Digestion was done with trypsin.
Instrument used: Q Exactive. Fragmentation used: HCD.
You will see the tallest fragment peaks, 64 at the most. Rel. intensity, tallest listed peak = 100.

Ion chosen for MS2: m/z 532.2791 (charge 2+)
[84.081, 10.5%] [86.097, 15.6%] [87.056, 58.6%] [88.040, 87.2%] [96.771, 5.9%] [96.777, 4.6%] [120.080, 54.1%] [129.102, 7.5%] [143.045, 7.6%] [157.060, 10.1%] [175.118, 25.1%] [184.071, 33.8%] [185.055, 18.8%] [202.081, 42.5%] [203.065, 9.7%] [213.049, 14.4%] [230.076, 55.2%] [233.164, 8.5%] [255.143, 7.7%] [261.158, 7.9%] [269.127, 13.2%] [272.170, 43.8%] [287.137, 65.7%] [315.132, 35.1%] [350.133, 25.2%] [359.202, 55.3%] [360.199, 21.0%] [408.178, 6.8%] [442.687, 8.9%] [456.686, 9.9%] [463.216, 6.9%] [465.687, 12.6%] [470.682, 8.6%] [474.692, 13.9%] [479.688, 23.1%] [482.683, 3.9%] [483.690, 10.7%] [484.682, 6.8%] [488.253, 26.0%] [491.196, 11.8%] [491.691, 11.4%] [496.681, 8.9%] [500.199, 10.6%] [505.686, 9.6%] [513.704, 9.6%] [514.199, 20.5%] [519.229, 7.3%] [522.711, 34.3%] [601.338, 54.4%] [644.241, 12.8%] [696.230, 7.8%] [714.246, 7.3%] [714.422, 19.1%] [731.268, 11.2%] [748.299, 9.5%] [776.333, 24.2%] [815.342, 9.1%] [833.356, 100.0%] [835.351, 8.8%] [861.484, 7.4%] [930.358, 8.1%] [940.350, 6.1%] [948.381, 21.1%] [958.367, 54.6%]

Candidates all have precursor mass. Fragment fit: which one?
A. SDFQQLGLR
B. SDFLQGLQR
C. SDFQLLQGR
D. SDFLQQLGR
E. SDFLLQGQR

Selected: E, SDFLLQGQR. Matching b and y ions: 5 for A, 7 for B, 6 for C, 7 for D and 9 for E.

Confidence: very high, 99%
Annotation:
86.097,imm(L/I)
88.040,imm(D)
120.080,imm(F)
175.118,y1
185.055,b2-H2O
203.065,b2
350.133,b3
360.199,y3
463.216,b4
488.253,y4
601.338,y5
714.422,y6
861.484,y7